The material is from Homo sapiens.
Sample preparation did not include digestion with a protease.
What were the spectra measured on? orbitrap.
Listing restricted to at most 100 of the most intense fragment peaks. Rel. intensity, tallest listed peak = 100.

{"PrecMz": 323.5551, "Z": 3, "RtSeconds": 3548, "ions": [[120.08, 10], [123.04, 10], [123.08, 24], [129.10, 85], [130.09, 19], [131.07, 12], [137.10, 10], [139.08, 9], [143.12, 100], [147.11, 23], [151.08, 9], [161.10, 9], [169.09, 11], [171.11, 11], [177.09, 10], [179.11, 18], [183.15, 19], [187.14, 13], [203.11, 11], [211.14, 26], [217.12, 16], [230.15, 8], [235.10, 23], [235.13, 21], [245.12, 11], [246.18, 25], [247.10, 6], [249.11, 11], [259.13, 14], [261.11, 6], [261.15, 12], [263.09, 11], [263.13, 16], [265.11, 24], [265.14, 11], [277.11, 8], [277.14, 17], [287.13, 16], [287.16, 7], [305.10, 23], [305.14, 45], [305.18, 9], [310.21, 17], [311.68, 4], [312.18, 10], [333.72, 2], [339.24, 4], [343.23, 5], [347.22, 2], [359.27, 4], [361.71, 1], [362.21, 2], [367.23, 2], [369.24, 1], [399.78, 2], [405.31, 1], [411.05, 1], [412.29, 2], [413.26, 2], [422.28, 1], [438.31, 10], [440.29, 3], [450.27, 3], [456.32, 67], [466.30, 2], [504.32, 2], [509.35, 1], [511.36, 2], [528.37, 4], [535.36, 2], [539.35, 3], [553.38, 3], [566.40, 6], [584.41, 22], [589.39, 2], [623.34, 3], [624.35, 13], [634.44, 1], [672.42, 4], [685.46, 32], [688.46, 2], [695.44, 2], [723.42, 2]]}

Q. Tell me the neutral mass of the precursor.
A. Subtract 1.00728 from the m/z and multiply the result by 3: 967.643 Da.

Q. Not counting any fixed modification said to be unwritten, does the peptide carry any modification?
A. No modifications to list.

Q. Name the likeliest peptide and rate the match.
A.
#1 GLLTKPIVK - 0.99

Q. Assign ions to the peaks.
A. 129.10 is y1-H2O; 130.09 is y1-NH3; 143.12 is a2; 147.11 is y1; 171.11 is b2; 246.18 is y2; 310.21 is int(PIV); 339.24 is int(KPI); 343.23 is y6 2+; 359.27 is y3; 367.23 is b4-H2O; 399.78 is y7 2+; 438.31 is y4-H2O; 440.29 is int(LTKP); 456.32 is y4; 584.41 is y5; 685.46 is y6

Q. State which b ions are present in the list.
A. b2.

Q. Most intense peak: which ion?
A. m/z 143.12 is due to a2, that is, the first 2 residues (GL), charge 1+, minus CO.

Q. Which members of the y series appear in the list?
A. y1, y2, y3, y4, y5, y6 and y7.